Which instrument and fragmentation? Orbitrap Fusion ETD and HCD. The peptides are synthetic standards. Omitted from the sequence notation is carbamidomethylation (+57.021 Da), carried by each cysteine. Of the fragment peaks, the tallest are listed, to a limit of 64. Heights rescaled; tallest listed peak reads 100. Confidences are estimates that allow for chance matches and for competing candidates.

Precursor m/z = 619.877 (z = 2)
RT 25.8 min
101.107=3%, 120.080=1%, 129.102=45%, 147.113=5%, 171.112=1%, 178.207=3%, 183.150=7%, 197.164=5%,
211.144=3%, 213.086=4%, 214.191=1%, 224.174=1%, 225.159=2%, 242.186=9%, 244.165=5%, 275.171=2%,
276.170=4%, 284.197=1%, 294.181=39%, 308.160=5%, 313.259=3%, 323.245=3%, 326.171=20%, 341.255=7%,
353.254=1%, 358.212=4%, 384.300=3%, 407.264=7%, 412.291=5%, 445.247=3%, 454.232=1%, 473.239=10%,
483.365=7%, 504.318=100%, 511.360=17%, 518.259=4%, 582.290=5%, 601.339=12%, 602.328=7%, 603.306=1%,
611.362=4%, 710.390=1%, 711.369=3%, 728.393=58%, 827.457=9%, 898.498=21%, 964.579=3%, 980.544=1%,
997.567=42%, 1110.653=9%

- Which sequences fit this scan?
  - KIVAVPLNEQK (prob. 99%)

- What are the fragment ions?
  * 147.11 = y1
* 275.17 = y2
* 518.26 = y4
* 728.39 = y6
* 827.46 = y7
* 898.50 = y8
* 997.57 = y9
* 1110.65 = y10
* 242.19 = b2
* 341.26 = b3
* 412.29 = b4
* 511.36 = b5
* 964.58 = b9
* 129.10 = y1-H2O
* 710.39 = y6-H2O
* 711.37 = y6-NH3
* 980.54 = y9-NH3
* 224.17 = b2-H2O
* 225.16 = b2-NH3
* 323.25 = b3-H2O
* 101.11 = a1
* 214.19 = a2
* 313.26 = a3
* 483.37 = a5
* 611.36 = precursor-NH3^2
* 171.11 = int VA
* 183.15 = int PL-CO
* 211.14 = int PL
* 284.20 = int IVA
* 454.23 = int PLNE
* 582.29 = int PLNEQ

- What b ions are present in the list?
  b2, b3, b4, b5 and b9.

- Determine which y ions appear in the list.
  y1, y2, y4, y6, y7, y8, y9 and y10.